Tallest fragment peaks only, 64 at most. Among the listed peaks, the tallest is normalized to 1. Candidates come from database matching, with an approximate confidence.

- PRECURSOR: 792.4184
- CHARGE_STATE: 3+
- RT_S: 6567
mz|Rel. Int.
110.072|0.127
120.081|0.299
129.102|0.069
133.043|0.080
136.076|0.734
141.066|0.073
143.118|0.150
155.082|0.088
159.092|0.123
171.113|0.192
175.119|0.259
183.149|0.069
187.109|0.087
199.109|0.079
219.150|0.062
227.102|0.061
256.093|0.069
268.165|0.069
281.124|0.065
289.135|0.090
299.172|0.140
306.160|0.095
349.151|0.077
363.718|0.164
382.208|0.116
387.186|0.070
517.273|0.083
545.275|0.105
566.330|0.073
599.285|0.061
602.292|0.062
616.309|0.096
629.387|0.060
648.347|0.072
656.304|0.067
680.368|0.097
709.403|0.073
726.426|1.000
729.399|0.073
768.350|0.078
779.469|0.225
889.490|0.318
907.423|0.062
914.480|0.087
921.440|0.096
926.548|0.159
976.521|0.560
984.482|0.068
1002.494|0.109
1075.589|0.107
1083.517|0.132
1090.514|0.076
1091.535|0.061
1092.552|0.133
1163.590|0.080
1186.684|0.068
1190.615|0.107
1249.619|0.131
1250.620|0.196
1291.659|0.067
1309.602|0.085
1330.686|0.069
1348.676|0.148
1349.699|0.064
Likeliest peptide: VAQPGINYALGTN(deam)VSYPNNLLR
Confidence: 99%
PTMs: deamidation on N13
Matched intensity: 58%
Cleavages seen: 13 of 21
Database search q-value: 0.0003
Protein: Beta-1,4-glucuronyltransferase 1 (B4GAT1, O43505)
Species: Homo sapiens
Residues whose order the peaks leave open: V1-A2, P4-I6, Y8-A9, P17-L21
Matched peaks:
136.076 immonium Y
143.118 a2
155.082 internal PG
171.113 b2
175.119 y1
187.109 internal VS
268.165 internal PGI
299.172 b3
349.151 internal NYA
363.718 y6++
382.208 internal PGIN
387.186 internal LGTN(deam)
545.275 internal PGINY
566.330 b6
616.309 internal PGINYA
680.368 b7
709.403 y6-NH3
726.426 y6
889.490 y7
914.480 b9
976.521 y8
1075.589 y9
1190.615 y10
1291.659 y11
1330.686 y12-H2O
1348.676 y12

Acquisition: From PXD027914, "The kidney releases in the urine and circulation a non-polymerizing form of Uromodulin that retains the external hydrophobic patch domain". The sample derives from Homo sapiens. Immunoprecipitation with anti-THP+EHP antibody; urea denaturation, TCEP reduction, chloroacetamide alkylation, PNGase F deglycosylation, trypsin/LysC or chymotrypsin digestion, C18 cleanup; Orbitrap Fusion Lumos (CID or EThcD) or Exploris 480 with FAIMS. Recorded for this sample: material: urine; method: Orbitrap Exploris 480, FAIMS 3 compensation voltages, 180 min gradient. The sample was digested using trypsin. Fragmentation was carried out by HCD.